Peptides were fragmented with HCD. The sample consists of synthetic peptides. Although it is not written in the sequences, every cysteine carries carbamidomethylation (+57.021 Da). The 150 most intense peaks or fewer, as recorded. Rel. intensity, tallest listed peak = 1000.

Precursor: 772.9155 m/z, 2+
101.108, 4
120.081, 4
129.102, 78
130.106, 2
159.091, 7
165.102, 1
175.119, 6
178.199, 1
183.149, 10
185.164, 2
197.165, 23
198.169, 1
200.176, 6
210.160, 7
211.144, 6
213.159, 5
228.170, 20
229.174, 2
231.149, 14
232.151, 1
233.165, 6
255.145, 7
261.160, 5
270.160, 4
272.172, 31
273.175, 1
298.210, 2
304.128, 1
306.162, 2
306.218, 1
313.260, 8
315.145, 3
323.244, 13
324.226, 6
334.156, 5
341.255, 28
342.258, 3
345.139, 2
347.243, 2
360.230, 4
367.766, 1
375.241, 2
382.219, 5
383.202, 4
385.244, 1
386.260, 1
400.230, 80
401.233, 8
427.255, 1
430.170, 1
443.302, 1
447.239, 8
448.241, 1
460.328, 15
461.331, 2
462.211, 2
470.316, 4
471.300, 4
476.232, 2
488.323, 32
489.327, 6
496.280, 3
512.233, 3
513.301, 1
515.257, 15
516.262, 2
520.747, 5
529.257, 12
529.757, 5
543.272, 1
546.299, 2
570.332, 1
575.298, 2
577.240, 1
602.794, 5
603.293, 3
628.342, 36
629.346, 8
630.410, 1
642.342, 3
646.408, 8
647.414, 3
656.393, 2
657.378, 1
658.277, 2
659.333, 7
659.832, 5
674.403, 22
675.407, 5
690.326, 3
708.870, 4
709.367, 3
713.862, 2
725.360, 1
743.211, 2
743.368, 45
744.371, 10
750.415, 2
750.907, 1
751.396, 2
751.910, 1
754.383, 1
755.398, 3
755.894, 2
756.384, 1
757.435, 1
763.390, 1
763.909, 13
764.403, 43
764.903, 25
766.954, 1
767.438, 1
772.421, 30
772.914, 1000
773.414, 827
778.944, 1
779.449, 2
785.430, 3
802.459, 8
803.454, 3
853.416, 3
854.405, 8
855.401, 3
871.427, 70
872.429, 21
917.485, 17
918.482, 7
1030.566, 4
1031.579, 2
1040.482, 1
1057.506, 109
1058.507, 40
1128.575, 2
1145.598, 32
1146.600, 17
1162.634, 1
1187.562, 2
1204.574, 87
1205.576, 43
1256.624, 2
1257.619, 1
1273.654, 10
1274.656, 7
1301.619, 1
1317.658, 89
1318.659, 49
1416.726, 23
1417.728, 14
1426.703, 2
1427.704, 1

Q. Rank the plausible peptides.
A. KVLFWQDLDQPR
Posterior probability: 99%

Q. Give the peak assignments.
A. 175.119 -> y1, 272.172 -> y2, 400.230 -> y3, 515.257 -> y4, 628.342 -> y5, 743.368 -> y6, 871.427 -> y7, 1057.506 -> y8, 529.257 -> y8 2+, 1204.574 -> y9, 602.794 -> y9 2+, 1317.658 -> y10, 659.333 -> y10 2+, 1416.726 -> y11, 708.870 -> y11 2+, 228.170 -> b2, 341.255 -> b3, 488.323 -> b4, 674.403 -> b5, 802.459 -> b6, 917.485 -> b7, 1030.566 -> b8, 1145.598 -> b9, 1273.654 -> b10, 255.145 -> y2-NH3, 382.219 -> y3-H2O, 383.202 -> y3-NH3, 725.360 -> y6-H2O, 853.416 -> y7-H2O, 854.405 -> y7-NH3, 1040.482 -> y8-NH3, 520.747 -> y8-NH3 2+, 210.160 -> b2-H2O, 211.144 -> b2-NH3, 323.244 -> b3-H2O, 324.226 -> b3-NH3, 470.316 -> b4-H2O, 471.300 -> b4-NH3, 656.393 -> b5-H2O, 657.378 -> b5-NH3, 785.430 -> b6-NH3, 1128.575 -> b9-NH3, 1256.624 -> b10-NH3, 101.108 -> a1, 200.176 -> a2, 313.260 -> a3, 460.328 -> a4, 646.408 -> a5, 763.909 -> parent-H2O 2+, 764.403 -> parent-NH3 2+, 772.914 -> parent 2+, 185.164 -> int(VL-CO), 213.159 -> int(VL), 233.165 -> int(LF-CO), 261.160 -> int(LF), 306.162 -> int(FW-CO), 315.145 -> int(WQ), 334.156 -> int(FW), 360.230 -> int(VLF), 430.170 -> int(WQD), 447.239 -> int(LFW), 462.211 -> int(FWQ), 575.298 -> int(LFWQ), 577.240 -> int(FWQD), 120.081 -> imm. F, 159.091 -> imm. W, 229.174 -> b2 isotope, 273.175 -> y2 isotope, 342.258 -> b3 isotope, 401.233 -> y3 isotope, 448.241 -> int(LFW) isotope, 461.331 -> a4 isotope, 489.327 -> b4 isotope, 516.262 -> y4 isotope, 529.757 -> y8 2+ isotope, 603.293 -> y9 2+ isotope, 629.346 -> y5 isotope, 647.414 -> a5 isotope, 659.832 -> y10 2+ isotope, 675.407 -> b5 isotope, 709.367 -> y11 2+ isotope, 744.371 -> y6 isotope, 764.903 -> parent-NH3 2+ isotope, 773.414 -> parent 2+ isotope, 855.401 -> y7-NH3 isotope, 872.429 -> y7 isotope, 918.482 -> b7 isotope, 1058.507 -> y8 isotope, 1146.600 -> b9 isotope, 1205.576 -> y9 isotope, 1257.619 -> b10-NH3 isotope, 1274.656 -> b10 isotope, 1318.659 -> y10 isotope, 1417.728 -> y11 isotope

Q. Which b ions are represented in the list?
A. b2, b3, b4, b5, b6, b7, b8, b9 and b10.